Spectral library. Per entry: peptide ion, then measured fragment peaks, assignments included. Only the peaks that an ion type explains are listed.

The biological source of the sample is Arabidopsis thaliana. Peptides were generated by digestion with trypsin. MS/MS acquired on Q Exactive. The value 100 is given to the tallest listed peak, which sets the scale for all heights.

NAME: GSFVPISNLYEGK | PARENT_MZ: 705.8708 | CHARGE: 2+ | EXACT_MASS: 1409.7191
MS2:
120.082 | 91 <F immonium>
129.103 | 10 <y_1-H2O>
136.077 | 7 <Y immonium>
183.150 | 16 <int(PI-CO)>
201.125 | 6 <int(IS)>
204.135 | 6 <y_2>
207.113 | 11 <int(SF-CO)>
211.145 | 5 <int(PI)>
235.109 | 6 <int(SF)>
274.120 | 67 <b_3-H2O>
292.130 | 35 <b_3>
315.170 | 5 <y_3-H2O>
350.136 | 10 <int(YEG)>
363.204 | 11 <a_4>
391.199 | 5 <b_4>
496.244 | 10 <y_4>
510.775 | 12 <y_9²⁺>
525.305 | 9 <int(PISNL)>
723.371 | 6 <y_6>
810.411 | 30 <y_7>
923.483 | 9 <y_8>
1002.526 | 5 <y_9-H2O>
1020.542 | 100 <y_9>
Certainty: 0.99

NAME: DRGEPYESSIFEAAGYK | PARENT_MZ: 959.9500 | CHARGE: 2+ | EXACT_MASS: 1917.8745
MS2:
120.082 | 43 <F immonium>
129.103 | 79 <y_1-H2O>
130.087 | 51 <y_1-NH3>
136.076 | 79 <Y immonium>
147.114 | 84 <y_1>
255.110 | 25 <b_2-NH3>
277.120 | 22 <int(FE)>
310.178 | 65 <y_2>
348.160 | 20 <int(FEA)>
367.200 | 100 <y_3>
438.237 | 74 <y_4>
458.201 | 82 <b_4>
509.274 | 78 <y_5>
558.757 | 18 <b_10-H2O²⁺>
638.319 | 30 <y_6>
641.292 | 18 <b_11²⁺>
705.822 | 18 <b_12²⁺>
706.325 | 21 <b_12²⁺ 13C>
785.385 | 43 <y_7>
847.361 | 41 <b_7>
902.440 | 61 <y_16²⁺>
950.944 | 25 <p-H2O²⁺>
951.446 | 40 <p-NH3²⁺>
1003.424 | 18 <b_9-H2O>
1021.421 | 32 <b_9>
1072.538 | 21 <y_10>
1106.517 | 27 <a_10>
1134.516 | 80 <b_10>
1281.592 | 38 <b_11>
1410.635 | 73 <b_12>
1461.689 | 40 <y_13>
1481.685 | 35 <b_13>
1524.707 | 40 <a_14>
1552.695 | 45 <b_14>
1609.716 | 64 <b_15>
1744.791 | 25 <a_16>
1772.791 | 20 <b_16>
Certainty: 0.99

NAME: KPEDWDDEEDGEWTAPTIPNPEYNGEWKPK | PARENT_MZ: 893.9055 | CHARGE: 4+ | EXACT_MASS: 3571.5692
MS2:
129.103 | 24 <y_1-H2O>
159.093 | 91 <W immonium>
171.113 | 9 <int(PT-CO)>
181.098 | 35 <int(PT-H2O)>
199.109 | 28 <int(PT)>
212.104 | 21 <int(PN)>
226.156 | 12 <b_2>
227.104 | 8 <b_4-NH3²⁺>
244.167 | 26 <y_2>
294.183 | 31 <int(PTI-H2O)>
312.193 | 13 <int(PTI)>
590.633 | 9 <y_15³⁺>
624.309 | 22 <y_10²⁺>
729.859 | 64 <y_12²⁺>
744.405 | 8 <y_6>
771.331 | 10 <b_6>
786.399 | 11 <y_13²⁺>
786.904 | 12 <y_13²⁺ 13C>
885.453 | 69 <y_15²⁺>
920.971 | 21 <y_16²⁺>
971.497 | 9 <y_17²⁺>
1015.402 | 14 <b_8>
1021.521 | 15 <y_8>
1144.449 | 16 <b_9>
1247.614 | 39 <y_10>
1259.485 | 14 <b_10>
1316.498 | 12 <b_11>
1427.527 | 9 <b_12-H2O>
1445.546 | 51 <b_12>
1458.713 | 100 <y_12>
Certainty: 0.99

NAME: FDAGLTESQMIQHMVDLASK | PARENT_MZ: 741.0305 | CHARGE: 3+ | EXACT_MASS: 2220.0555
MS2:
120.082 | 100 <F immonium>
129.103 | 9 <y_1-H2O>
147.114 | 7 <y_1>
159.078 | 6 <int(AS)>
216.100 | 6 <int(SQ)>
231.099 | 7 <int(TE)>
234.146 | 16 <y_2>
235.109 | 18 <a_2>
244.094 | 10 <int(DAG)>
263.104 | 39 <b_2>
305.183 | 10 <y_3>
306.147 | 14 <a_3>
334.142 | 6 <b_3>
418.269 | 14 <y_4>
533.297 | 8 <y_5>
632.357 | 22 <y_6>
744.374 | 9 <y_13²⁺>
763.401 | 11 <y_7>
808.896 | 6 <y_14²⁺>
859.419 | 13 <y_15²⁺>
900.468 | 14 <y_8>
1011.498 | 6 <y_9-NH3>
1028.524 | 10 <y_9>
1141.612 | 9 <y_10>
1272.639 | 10 <y_11>
Certainty: 0.99

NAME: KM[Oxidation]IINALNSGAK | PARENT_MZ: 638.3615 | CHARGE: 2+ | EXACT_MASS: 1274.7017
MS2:
129.103 | 100 <y_1-H2O>
130.087 | 21 <y_1-NH3>
147.114 | 38 <y_1>
212.140 | 34 <b_2-CH4SO>
233.132 | 17 <int(M[Oxidation]I-CO)>
261.126 | 13 <int(M[Oxidation]I)>
275.169 | 11 <y_3>
276.138 | 20 <b_2>
362.205 | 23 <y_4>
389.220 | 12 <b_3>
476.249 | 27 <y_5>
589.335 | 22 <y_6>
606.363 | 63 <p-CH4SO²⁺>
660.371 | 23 <y_7>
757.387 | 8 <y_8-NH3>
774.414 | 66 <y_8>
887.499 | 66 <y_9>
1000.587 | 65 <y_10>
1083.621 | 38 <y_11-CH4SO>
Certainty: 0.99